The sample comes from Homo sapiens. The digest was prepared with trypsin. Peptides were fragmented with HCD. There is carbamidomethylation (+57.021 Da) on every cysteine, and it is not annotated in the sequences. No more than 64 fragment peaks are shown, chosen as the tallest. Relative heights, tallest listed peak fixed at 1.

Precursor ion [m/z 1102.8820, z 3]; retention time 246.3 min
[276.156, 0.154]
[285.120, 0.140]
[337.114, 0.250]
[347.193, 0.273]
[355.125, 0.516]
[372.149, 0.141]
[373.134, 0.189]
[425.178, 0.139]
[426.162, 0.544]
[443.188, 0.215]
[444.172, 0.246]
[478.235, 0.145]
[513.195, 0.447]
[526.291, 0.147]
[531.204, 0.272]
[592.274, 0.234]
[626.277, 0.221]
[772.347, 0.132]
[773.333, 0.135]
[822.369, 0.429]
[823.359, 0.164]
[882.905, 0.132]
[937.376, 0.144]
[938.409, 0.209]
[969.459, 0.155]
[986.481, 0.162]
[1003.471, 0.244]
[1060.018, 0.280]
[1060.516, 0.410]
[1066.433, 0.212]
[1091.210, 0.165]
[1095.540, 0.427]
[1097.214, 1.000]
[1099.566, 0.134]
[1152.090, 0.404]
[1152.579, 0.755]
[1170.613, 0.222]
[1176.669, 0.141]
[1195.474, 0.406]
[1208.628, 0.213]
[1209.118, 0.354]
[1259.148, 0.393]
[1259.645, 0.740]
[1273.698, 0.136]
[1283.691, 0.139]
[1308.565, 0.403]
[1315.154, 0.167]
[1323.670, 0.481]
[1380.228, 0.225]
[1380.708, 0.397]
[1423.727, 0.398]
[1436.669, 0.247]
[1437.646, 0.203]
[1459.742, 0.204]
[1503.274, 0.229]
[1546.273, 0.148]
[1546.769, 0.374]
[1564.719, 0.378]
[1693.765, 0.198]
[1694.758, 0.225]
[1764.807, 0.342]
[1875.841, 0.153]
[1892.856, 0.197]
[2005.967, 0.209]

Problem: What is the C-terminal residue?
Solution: Lysine, i.e. K.

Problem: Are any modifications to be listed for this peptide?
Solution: Nope.

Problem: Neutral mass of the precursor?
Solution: Taking the proton mass 1.00728 off the m/z and then multiplying by 3 gives 3305.624 Da.

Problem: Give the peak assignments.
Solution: 276.156 y2 | 347.193 y3 | 478.235 y4 | 592.274 y5 | 822.369 y7 | 1066.433 y9 | 1195.474 y10 | 1308.565 y11 | 1436.669 y12 | 1564.719 y14 | 1693.765 y15 | 1764.807 y16 | 882.905 y16(2+) | 1892.856 y17 | 2005.967 y18 | 1003.471 y18(2+) | 1060.018 y19(2+) | 1095.540 y20(2+) | 1152.090 y21(2+) | 1208.628 y22(2+) | 1259.148 y23(2+) | 1323.670 y24(2+) | 1380.228 y25(2+) | 1423.727 y26(2+) | 1546.273 y29(2+) | 1875.841 y17-NH3 | 938.409 y17-NH3(2+) | 1315.154 y24-NH3(2+) | 285.120 b3-H2O | 372.149 b4-H2O | 373.134 b4-NH3 | 443.188 b5-H2O | 444.172 b5-NH3 | 531.204 b6-NH3 | 772.347 b8-H2O | 773.333 b8-NH3 | 986.481 b10-H2O | 1099.566 b11-H2O | 1170.613 b12-H2O | 1283.691 b13-H2O | 1097.214 precursor-NH3(3+) | 1060.516 y19(2+) M+1 | 1259.645 y23(2+) M+1 | 1546.769 y29(2+) M+1 | 1694.758 y15 M+1

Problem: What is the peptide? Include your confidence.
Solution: QSSSASLETLLALLQAEGAKIEEDTENMAEK
Estimated confidence: 0.99